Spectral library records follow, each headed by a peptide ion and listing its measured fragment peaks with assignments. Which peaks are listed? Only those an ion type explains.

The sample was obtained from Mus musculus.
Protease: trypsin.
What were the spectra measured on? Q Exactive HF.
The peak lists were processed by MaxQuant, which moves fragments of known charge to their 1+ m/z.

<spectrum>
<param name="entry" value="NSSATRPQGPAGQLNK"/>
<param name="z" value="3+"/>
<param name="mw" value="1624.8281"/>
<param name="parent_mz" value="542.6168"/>
<mz>147.113 159.076 174.087 202.082 226.119 244.129 261.156 271.104 559.322 630.357 727.409 784.431 1009.545 1266.691 1337.729 1407.744 1424.761 1511.793</mz>
<intensity>9 2 20 21 7 5 10 3 2 3 8 7 4 36 71 4 100 37</intensity>
<assignment>"y1" "int(SA)" "a2" "b2" "int(PQ)" "y2-NH3" "y2" "b3-H2O" "y5" "y6" "y7" "y8" "y10" "y12" "y13" "y14-NH3" "y14" "y15"</assignment>
</spectrum>
Posterior probability: 0.99

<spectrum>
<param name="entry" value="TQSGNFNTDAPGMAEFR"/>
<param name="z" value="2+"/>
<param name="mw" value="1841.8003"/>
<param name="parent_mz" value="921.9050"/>
<mz>175.119 212.103 230.113 317.145 322.187 471.182 522.267 710.328 749.320 807.380 878.418 993.443 1094.492 1208.538 1355.605 1613.698</mz>
<intensity>3 2 20 8 6 4 12 3 5 100 30 16 23 40 19 28</intensity>
<assignment>"y1" "b2-H2O" "b2" "b3" "y2" "b5-NH3" "y4" "y6" "b7" "y7" "y8" "y9" "y10" "y11" "y12" "y15"</assignment>
</spectrum>
Posterior probability: 0.99